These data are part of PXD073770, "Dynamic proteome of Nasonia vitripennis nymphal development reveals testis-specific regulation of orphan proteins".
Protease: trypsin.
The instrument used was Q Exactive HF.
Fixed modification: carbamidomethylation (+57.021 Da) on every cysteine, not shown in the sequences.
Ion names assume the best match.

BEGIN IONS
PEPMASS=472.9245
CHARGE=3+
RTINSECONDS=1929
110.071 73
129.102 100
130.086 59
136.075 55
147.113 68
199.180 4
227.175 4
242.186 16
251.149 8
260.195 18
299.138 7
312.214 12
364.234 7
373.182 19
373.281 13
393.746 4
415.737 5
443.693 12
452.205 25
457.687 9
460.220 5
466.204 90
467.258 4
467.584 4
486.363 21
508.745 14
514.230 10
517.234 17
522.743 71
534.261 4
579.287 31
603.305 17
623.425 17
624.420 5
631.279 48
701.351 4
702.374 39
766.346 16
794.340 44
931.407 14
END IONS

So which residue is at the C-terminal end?
K = lysine.

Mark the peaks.
147.11 (y1), 260.20 (y2), 373.28 (y3), 486.36 (y4), 623.43 (y5), 312.21 (y5(2+)), 393.75 (y6(2+)), 373.18 (b3), 460.22 (b4), 517.23 (b5), 631.28 (b6), 794.34 (b7), 931.41 (b8), 466.20 (b8(2+)), 522.74 (b9(2+)), 579.29 (b10(2+)), 129.10 (y1-H2O), 130.09 (y1-NH3), 242.19 (y2-H2O), 457.69 (b8-NH3(2+)), 514.23 (b9-NH3(2+)), 766.35 (a7), 199.18 (int LL-CO), 227.18 (int LL), 251.15 (int HL), 364.23 (int HLL), 110.07 (imm(H)), 136.08 (imm(Y))

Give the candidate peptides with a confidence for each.
RTDSGNYHLLLK
Est. probability: 0.99

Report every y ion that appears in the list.
y1, y2, y3, y4, y5 and y6.

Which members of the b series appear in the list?
b3, b4, b5, b6, b7, b8, b9 and b10.

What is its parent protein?
non-specific serine/threonine protein kinase (A0A7M7T6N7), residues 6384 to 6395; the same sequence is also encoded elsewhere (other genes: 9).